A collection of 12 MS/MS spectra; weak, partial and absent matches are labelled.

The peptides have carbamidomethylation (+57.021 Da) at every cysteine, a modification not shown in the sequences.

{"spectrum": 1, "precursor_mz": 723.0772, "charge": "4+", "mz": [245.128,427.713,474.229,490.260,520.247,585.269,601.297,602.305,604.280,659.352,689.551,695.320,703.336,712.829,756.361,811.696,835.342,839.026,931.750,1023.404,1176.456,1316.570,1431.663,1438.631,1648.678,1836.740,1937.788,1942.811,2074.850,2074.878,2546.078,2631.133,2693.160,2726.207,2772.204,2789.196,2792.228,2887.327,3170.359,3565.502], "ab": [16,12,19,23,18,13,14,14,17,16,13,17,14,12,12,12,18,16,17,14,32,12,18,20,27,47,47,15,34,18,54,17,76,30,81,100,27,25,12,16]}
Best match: VPFDAATLHTSTAM(+15.99)AAQHGMDDDGTGQK (toss-up); VPFDAATLHTSTAMAAQHGM(+15.99)DDDGTGQK (toss-up)
Protein: Gelsolin (Gsn, P13020); Protein's organism: Mus musculus
Peak annotations, assuming the first: 2772.204: y27-H2O, 2693.160: y26, 2546.078: y25, 1836.740: y18, 1937.788: y19, 2074.850: y20, 2726.207: y27-CH4SO, 1648.678: y16, 490.260: y5, 835.342: y8, 245.128: int(PF), 1023.404: y10, 601.297: b6

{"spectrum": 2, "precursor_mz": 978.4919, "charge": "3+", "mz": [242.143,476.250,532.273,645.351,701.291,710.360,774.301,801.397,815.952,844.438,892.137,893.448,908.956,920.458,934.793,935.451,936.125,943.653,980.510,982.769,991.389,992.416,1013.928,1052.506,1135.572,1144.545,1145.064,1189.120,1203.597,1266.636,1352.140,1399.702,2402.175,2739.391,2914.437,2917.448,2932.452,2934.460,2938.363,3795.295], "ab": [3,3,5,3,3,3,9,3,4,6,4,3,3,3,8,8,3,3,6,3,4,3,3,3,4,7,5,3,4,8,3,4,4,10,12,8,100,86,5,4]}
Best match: HGFSETDIHILKHDLTCVNALQSGQI (toss-up)
Peak annotations: 2739.391: y24, 774.301: b7, 1145.064: b20 2+, 532.273: y5, 2402.175: b21, 645.351: y6, 1052.506: b18 2+

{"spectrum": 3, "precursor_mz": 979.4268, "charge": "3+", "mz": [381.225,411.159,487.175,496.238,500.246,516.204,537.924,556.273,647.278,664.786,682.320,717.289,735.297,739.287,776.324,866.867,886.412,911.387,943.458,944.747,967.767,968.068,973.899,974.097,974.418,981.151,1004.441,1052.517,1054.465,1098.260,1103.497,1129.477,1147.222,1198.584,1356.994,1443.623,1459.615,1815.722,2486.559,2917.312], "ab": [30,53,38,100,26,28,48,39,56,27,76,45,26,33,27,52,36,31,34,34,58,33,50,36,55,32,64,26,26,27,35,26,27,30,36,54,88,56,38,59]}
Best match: KADM(+15.99)ANEDLLSDGTNENESGFWDSFK (very likely)
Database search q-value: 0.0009; Protein: UDP-glucose:glycoprotein glucosyltransferase 1 (Uggt1, Q6P5E4); Protein's organism: Mus musculus; Stretches of unproven order: K1-N6, D8-L9, L10-S11, D12-T14, N15-S19, G20-F21, D23-K26
Peak annotations: 496.238: y4, 1459.615: y12, 682.320: y5, 1004.441: b9, 647.278: b6, 866.867: y15 2+, 973.899: b18-NH3 2+, 886.412: y7, 516.204: b5-NH3, 664.786: y11-NH3 2+, 776.324: b7

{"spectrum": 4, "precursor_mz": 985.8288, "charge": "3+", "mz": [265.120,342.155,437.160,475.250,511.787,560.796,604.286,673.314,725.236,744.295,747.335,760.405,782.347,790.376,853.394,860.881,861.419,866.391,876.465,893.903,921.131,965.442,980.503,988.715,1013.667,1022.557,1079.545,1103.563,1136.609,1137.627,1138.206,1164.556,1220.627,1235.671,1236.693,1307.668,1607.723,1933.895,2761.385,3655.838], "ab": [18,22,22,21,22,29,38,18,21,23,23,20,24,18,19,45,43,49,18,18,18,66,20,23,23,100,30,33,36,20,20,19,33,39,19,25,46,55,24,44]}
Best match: GHFYVFDVLDQDGNIVNPSEIQAHLK (very likely)
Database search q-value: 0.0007; Protein: Carnitine O-palmitoyltransferase 2, mitochondrial (Cpt2, P52825); Protein's organism: Mus musculus; Stretches of unproven order: G1-H2, Y4-V5, F6-D7, L9-D12, P18-K26
Peak annotations: 1022.557: y9, 965.442: b8, 1933.895: b17, 866.391: b7, 1607.723: b14, 1235.671: y11, 604.286: b5, 1136.609: y10, 1307.668: y23 2+, 2761.385: y24, 747.335: b13 2+, 342.155: b3, 511.787: y9 2+, 760.405: y14 2+, 921.131: y24 3+

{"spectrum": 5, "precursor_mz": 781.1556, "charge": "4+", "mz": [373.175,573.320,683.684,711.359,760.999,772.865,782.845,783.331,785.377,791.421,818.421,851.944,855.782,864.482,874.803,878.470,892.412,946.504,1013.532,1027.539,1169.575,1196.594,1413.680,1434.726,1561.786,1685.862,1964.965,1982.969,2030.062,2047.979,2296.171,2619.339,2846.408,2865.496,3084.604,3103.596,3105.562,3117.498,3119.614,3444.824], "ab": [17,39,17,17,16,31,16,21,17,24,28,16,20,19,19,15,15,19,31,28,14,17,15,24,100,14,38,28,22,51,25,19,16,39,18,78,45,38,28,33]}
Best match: EKDLALHQTGHNSGVIHSGIYYKPESLK (toss-up)
Peak annotations: 573.320: y5, 1964.965: b19-NH3, 1027.539: y8, 855.782: y23 3+, 864.482: y7, 946.504: y17 2+, 2619.339: y24-NH3, 373.175: b3, 785.377: b15-H2O 2+, 2846.408: y26-H2O, 1413.680: b13-H2O

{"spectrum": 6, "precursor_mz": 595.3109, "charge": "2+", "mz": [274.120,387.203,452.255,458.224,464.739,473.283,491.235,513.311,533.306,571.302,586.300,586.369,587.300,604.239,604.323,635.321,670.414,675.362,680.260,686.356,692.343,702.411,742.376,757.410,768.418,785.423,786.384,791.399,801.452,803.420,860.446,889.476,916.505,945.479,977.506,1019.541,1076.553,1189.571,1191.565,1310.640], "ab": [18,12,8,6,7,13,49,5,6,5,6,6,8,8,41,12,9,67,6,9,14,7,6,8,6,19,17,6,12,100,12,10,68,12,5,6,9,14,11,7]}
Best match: SWIQALGVCR (near certain)
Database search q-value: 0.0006; Protein: C-type mannose receptor 2 (Mrc2, Q64449); Protein's organism: Mus musculus; Stretches of unproven order: S1-W2, G7-R10
Peak annotations: 803.420: y7, 916.505: y8, 675.362: y6, 491.235: y4, 604.323: y5, 274.120: b2, 387.203: b3, 587.300: y5-NH3, 586.300: b5

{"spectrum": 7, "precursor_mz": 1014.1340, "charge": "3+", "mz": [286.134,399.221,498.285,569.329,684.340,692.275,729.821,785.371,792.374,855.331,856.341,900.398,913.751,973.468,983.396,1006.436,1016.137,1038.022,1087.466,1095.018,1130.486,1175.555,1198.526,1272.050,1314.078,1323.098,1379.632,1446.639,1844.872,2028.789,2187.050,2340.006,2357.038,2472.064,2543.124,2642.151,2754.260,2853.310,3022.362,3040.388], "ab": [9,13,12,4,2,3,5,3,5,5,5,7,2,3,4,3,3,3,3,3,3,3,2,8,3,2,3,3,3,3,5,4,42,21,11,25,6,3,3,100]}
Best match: ADVIVADPHLQHGDDPYTLQYGQCGDR (very likely)
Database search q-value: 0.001; Stretches of unproven order: A1-I4, H9-D15, P16-L19, G22-R27
Peak annotations: 3040.388: parent, 2357.038: y20, 2642.151: y23, 2472.064: y21, 399.221: b4, 498.285: b5, 2543.124: y22, 1272.050: y22 2+, 856.341: y7 M+1, 792.374: b15 2+, 855.331: y7, 2340.006: y20-NH3, 983.396: y8, 569.329: b6, 692.275: y6, 1130.486: y19 2+

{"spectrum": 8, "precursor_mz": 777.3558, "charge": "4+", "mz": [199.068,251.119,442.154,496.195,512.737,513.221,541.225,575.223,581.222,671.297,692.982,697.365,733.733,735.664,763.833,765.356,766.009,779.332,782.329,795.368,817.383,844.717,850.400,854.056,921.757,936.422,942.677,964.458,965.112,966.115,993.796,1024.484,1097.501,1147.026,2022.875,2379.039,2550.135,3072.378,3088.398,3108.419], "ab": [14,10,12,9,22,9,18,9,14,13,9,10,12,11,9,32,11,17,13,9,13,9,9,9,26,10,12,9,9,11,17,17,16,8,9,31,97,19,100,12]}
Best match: QSENVGLSSELNRDTEEGHPQQPSETHT (very likely)
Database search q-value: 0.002; Protein: Testis-specific serine/threonine-protein kinase 1 (Tssk1b, Q61241); Protein's organism: Mus musculus; Stretches of unproven order: Q1-S2, E3-V5, G6-L7, E10-D14, T15-H19, P20-Q22, P23-T28
Peak annotations: 765.356: b14 2+, 2379.039: y21, 512.737: y9 2+, 541.225: b5-NH3, 1024.484: y9, 199.068: b2-NH3, 782.329: y7-NH3, 671.297: y6, 442.154: b4-NH3, 735.664: y19 3+, 936.422: b17-NH3 2+, 850.400: y23 3+, 964.458: y26 3+

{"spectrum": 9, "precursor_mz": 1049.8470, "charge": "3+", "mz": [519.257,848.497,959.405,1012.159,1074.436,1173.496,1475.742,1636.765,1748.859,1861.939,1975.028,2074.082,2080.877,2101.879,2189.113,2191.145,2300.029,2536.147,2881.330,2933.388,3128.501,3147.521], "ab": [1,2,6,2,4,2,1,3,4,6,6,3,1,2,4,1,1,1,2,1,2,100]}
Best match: LTGAIVGHVGDGNFHCILLVDPDDAEEQR (very likely)
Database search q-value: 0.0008; Protein: Probable D-lactate dehydrogenase, mitochondrial (Ldhd, Q7TNG8); Protein's organism: Mus musculus; Stretches of unproven order: L1-T2, G3-G7, H8-V9, G10-H15, C16-I17, P22-R29
Peak annotations: 3147.521: parent, 1975.028: b19, 1861.939: b18, 959.405: y8, 1748.859: b17, 1074.436: y9, 2189.113: b21, 2074.082: b20, 1173.496: y10, 848.497: b9, 1475.742: b15, 2300.029: y20, 2933.388: y27, 2536.147: y22

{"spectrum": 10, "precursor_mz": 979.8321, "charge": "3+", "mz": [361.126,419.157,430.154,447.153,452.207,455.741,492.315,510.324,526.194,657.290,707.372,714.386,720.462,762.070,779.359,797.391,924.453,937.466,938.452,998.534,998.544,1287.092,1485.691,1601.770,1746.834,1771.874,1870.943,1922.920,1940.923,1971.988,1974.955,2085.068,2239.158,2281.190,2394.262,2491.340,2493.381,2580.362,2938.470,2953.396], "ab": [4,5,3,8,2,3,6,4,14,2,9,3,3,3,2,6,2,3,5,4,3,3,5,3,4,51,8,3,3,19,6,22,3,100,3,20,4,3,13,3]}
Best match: (+42.01)-MEGSPIPVLTVPTAPYEDQRPTGGGGLR (very likely)
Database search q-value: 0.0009; Protein: Phosphoglucomutase-like protein 5 (Pgm5, Q8BZF8); Protein's organism: Mus musculus; Stretches of unproven order: M1-S4, P7-V8, P12-D18, Q19-R20, P21-R28
Peak annotations: 2281.190: y22, 1771.874: y17, 2085.068: y20, 2491.340: y24, 1971.988: y19, 526.194: b5-H2O, 1870.943: y18, 447.153: b4, 1485.691: y14-NH3, 419.157: a4, 510.324: int(PVLTV), 998.544: y10, 2394.262: y23, 714.386: y8, 657.290: b6

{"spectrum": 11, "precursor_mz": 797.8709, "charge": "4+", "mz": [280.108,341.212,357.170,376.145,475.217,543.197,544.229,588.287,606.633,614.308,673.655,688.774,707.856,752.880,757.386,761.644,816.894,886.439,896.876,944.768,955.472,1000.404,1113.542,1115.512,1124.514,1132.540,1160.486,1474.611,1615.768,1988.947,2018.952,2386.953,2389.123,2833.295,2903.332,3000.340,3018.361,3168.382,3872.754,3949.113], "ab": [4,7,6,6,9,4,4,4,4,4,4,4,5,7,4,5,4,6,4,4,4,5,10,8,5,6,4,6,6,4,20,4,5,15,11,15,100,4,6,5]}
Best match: AVDAGFDEHDIPYDVMWLDIEHTEDKK (very likely)
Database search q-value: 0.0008; Protein: Neutral alpha-glucosidase C (Ganc, Q8BVW0); Protein's organism: Mus musculus; Stretches of unproven order: A1-V2, G5-I11, P12-W17, L18-I20, H22-K27
Peak annotations: 3018.361: y25, 2018.952: y16, 3000.340: y25-H2O, 2903.332: y24, 475.217: int(PYDV), 1115.512: y18-NH3 2+, 886.439: y7, 757.386: y6, 944.768: y23 3+, 673.655: y16 3+, 614.308: y10 2+

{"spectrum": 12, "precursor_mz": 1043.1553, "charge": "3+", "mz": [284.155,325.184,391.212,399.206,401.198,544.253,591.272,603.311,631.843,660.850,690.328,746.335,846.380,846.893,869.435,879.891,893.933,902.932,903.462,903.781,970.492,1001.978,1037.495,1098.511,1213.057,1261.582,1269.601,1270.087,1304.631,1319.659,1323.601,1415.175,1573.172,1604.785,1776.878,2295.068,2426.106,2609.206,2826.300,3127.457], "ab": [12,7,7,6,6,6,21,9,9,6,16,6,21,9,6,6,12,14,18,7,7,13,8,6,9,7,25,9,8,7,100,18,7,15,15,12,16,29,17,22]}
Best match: TTVSMALEEYLVCHGIPCYTLDGDNIR (very likely)
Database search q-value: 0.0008; Protein: Bifunctional 3'-phosphoadenosine 5'-phosphosulfate synthase 1 (Papss1, Q60967); Protein's organism: Mus musculus; Stretches of unproven order: T1-V3, S4-M5, L7-E8, E9-Y10, L11-G15, P17-Y19, T20-R27
Peak annotations: 1323.601: y11, 3127.457: parent, 591.272: b6, 846.380: b15 2+, 903.462: y8, 2826.300: y24, 902.932: b16 2+, 1001.978: y17 2+, 2295.068: y19, 284.155: b3-H2O, 893.933: b16-H2O 2+, 1304.631: y22 2+, 1037.495: parent-NH3 3+, 1319.659: b12-H2O

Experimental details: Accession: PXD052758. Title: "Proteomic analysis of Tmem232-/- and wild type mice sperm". Taxon: Mus musculus. Digestion enzyme: trypsin. The instrument in this experiment was timsTOF Pro. Multiply charged fragments may be listed at their singly charged m/z, since the data were charge-deconvoluted.